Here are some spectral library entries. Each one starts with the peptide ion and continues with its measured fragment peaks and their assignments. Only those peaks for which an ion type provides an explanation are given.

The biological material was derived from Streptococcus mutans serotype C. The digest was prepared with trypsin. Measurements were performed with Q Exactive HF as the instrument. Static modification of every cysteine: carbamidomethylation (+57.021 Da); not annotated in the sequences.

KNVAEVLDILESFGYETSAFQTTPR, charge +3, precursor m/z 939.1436
255.145 16 y_2-17
272.171 78 y_2
373.217 17 y_3
474.261 20 y_4
602.324 22 y_5
641.357 20 b_6
749.390 55 y_6
820.426 25 y_7
869.469 81 b_8
907.460 88 y_8
982.543 71 b_9
1008.509 100 y_9
1095.637 17 b_10
1137.547 69 y_10
1224.689 19 b_11
1357.631 77 y_12
Certainty: confident

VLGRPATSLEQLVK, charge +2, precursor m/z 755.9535
129.103 46 y_1-18
130.087 39 y_1-17
147.113 69 y_1
185.166 32 a_2
213.160 25 b_2
246.181 56 y_2
258.110 7 internal EQ
359.264 24 y_3
371.194 8 internal LEQ
426.283 24 b_4
487.324 21 y_4
512.793 31 b_10(2+)
576.823 77 b_11(2+)
633.359 9 b_12(2+)
782.444 11 b_8
895.525 39 b_9
1024.582 100 b_10
1085.627 14 y_10
1152.636 89 b_11
1265.716 64 b_12
1364.780 35 b_13
Certainty: confident

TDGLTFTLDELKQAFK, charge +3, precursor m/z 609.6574
129.102 60 y_1-18
130.086 25 y_1-17
147.113 44 y_1
189.086 68 a_2
217.081 100 b_2
254.149 22 internal GLT-18
272.159 21 internal GLT
274.103 93 b_3
294.180 29 y_2
358.160 10 internal LDE
365.217 22 y_3
493.274 26 y_4
596.831 34 y_10(2+)
670.365 11 y_11(2+)
720.892 17 y_12(2+)
734.454 24 y_6
978.524 91 y_8
1091.609 56 y_9
1192.652 61 y_10
Certainty: confident

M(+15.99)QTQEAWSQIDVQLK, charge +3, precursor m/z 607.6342
129.102 23 y_1-18
130.087 9 y_1-17
147.113 14 y_1
159.092 100 imm. W
244.165 14 y_4(2+)
260.196 17 y_2
276.100 18 b_2
329.146 6 internal QEA
343.161 13 internal DVQ
370.245 8 y_3-18
371.230 13 y_3-17
377.149 7 b_3
388.253 15 y_3
456.246 11 internal QIDV
487.198 7 b_4-18
487.324 25 y_4
505.210 9 b_4
602.350 40 y_5
634.246 20 b_5
687.280 9 b_6-18
705.287 20 b_6
715.433 39 y_6
826.468 11 y_7-17
843.490 14 y_7
930.525 27 y_8
Certainty: confident

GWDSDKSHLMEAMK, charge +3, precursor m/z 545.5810
129.102 100 y_1-18
130.086 17 y_1-17
147.113 24 y_1
159.093 5 imm. W
216.113 41 a_2
244.108 19 b_2
278.155 6 y_2
349.191 5 y_3
537.777 6 y_9(2+)
609.274 12 y_5
638.806 4 y_11(2+)
696.317 17 y_12(2+)
722.364 4 y_6
859.419 5 y_7
946.440 14 y_8
Certainty: confident